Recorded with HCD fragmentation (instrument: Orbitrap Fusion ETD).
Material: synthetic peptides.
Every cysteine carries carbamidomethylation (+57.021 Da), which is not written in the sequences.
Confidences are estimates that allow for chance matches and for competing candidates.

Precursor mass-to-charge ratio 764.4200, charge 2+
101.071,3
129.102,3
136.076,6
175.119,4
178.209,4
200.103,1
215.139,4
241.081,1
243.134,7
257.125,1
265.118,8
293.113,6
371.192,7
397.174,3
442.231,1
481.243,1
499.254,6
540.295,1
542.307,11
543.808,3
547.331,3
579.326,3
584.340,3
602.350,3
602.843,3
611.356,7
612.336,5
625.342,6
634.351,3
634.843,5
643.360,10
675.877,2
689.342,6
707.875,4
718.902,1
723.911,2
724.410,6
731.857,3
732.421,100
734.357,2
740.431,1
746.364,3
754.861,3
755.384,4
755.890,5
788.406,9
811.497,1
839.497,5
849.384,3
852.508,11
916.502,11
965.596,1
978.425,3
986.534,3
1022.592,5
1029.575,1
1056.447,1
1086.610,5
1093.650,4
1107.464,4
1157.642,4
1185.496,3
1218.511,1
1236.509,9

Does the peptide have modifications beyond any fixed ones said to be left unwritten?
Yes, oxidation on M9.

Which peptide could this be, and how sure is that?
LEQAGIKVM[Oxidation]PAAQR
Certainty: 99%
Close rivals: nothing close

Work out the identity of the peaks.
ion	m/z
immonium Q	101.071
y1	175.119
a2	215.139
b2	243.134
int. QAG	257.125
b3	371.192
b4	442.231
b5-H2O	481.243
b5	499.254
y5	542.307
y10^2+	543.808
y11-CH4SO^2+	547.331
y11^2+	579.326
a6	584.340
y12-CH4SO^2+	611.356
b6	612.336
y6-CH4SO	625.342
y12-NH3^2+	634.843
y12^2+	643.360
y13-CH4SO^2+	675.877
y6	689.342
y13^2+	707.875
y7-CH4SO	724.410
precursor-CH4SO^2+	732.421
b7	740.431
y7	788.406
a8	811.497
b8	839.497
y8-CH4SO	852.508
y8	916.502
y9-CH4SO	965.596
b9	986.534
y9	1029.575
y10	1086.610
y11-CH4SO	1093.650
y11	1157.642

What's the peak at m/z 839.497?
The signal at m/z 839.497 corresponds to b8, namely the first 8 residues (LEQAGIKV), charge 1+.